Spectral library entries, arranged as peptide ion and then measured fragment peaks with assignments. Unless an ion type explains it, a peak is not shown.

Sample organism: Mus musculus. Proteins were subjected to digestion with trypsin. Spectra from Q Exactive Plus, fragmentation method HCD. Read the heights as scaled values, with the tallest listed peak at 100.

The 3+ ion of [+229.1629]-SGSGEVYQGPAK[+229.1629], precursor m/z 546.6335
101.071=8 "Q immonium"; 102.055=6 "E immonium"; 136.075=85 "Y immonium"; 155.081=5 "internal GP";
158.092=4 "internal QG-CO"; 186.087=3 "internal QG"; 230.169=100 "tag ion"; 272.685=13 "y3^2";
292.128=7 "internal YQ"; 376.274=32 "y1"; 447.311=21 "y2"; 461.253=4 "b3";
518.276=6 "b4"; 544.364=24 "y3"; 601.385=33 "y4"; 619.322=13 "a5";
647.318=60 "b5"; 712.416=9 "y5-NH3"; 718.390=10 "a6"; 728.372=2 "b6-H2O";
729.442=3 "y5"; 746.385=32 "b6"; 881.449=3 "a7"; 909.451=6 "b7"
Conf.: confident

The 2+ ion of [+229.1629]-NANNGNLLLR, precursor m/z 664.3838
112.087=7 "R-NH3 immonium"; 158.092=17 "y1-NH3"; 175.118=83 "y1"; 230.169=100 "tag ion";
271.175=14 "y2-NH3"; 288.202=6 "y2"; 316.217=11 "a1"; 344.212=30 "b1";
387.254=8 "a2"; 415.249=12 "b2"; 529.292=15 "b3"; 643.332=7 "b4";
655.871=29 "p-NH3^2"; 685.430=7 "y6"; 700.354=14 "b5"; 814.397=48 "b6";
899.489=7 "a7"; 913.522=9 "y8"; 927.482=22 "b7"; 984.555=13 "y9";
1040.564=13 "b8"
Conf.: confident

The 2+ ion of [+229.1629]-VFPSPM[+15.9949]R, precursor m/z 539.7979
112.087=3 "R-NH3 immonium"; 120.081=3 "F immonium"; 158.092=6 "y1-NH3"; 175.118=25 "y1";
230.169=35 "tag ion"; 301.243=12 "a1"; 329.237=20 "b1"; 355.206=2 "y3-CH4SO";
448.311=8 "a2"; 476.305=15 "b2"; 507.799=100 "p-CH4SO^2"; 632.394=5 "a4";
642.379=5 "b4-H2O"; 660.390=13 "b4"; 686.359=9 "y6-CH4SO"
Conf.: probable

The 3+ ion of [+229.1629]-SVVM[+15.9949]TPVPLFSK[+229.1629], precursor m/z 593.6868
120.081=17 "F immonium"; 169.133=58 "internal PV-CO"; 183.149=93 "internal PL-CO"; 197.128=5 "internal PV";
199.108=4 "internal TP"; 211.144=46 "internal PL"; 230.170=53 "tag ion"; 317.202=16 "b1";
358.212=4 "internal PLF"; 376.275=40 "y1"; 388.275=12 "a2"; 410.760=16 "y5^2";
416.270=39 "b2"; 463.307=69 "y2"; 487.343=12 "a3"; 515.339=73 "b3";
598.376=22 "b4-CH4SO"; 610.375=100 "y3"; 662.373=38 "b4"; 699.423=20 "b5-CH4SO";
723.459=25 "y4"; 735.425=7 "a5"; 745.410=19 "b5-H2O"; 763.421=50 "b5";
802.498=4 "y5-H2O"; 820.512=74 "y5"; 895.548=8 "b7-CH4SO"; 931.547=10 "a7";
959.542=15 "b7"
Conf.: confident

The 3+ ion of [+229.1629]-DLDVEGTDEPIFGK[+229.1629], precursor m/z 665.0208
102.055=18 "E immonium"; 120.081=22 "F immonium"; 141.066=8 "internal GT-H2O"; 159.076=3 "internal GT";
183.149=60 "internal PI-CO"; 199.071=5 "internal TD-H2O"; 211.144=20 "internal PI"; 217.081=6 "internal TD";
227.102=4 "internal EP"; 230.170=41 "tag ion"; 245.076=15 "internal DE"; 345.196=15 "b1";
376.275=26 "y1"; 395.753=5 "y5^2"; 430.285=5 "a2"; 433.296=73 "y2";
458.279=8 "b2"; 573.307=84 "b3"; 580.364=100 "y3"; 644.382=6 "a4";
672.374=39 "b4"; 693.448=16 "y4"; 773.425=5 "a5"; 790.500=26 "y5";
801.417=31 "b5"; 858.440=12 "b6"; 931.490=3 "a7"; 959.483=5 "b7";
1056.500=4 "b8-H2O"; 1074.512=22 "b8"; 1175.561=4 "a9"; 1185.539=3 "b9-H2O";
1203.553=15 "b9"
Conf.: confident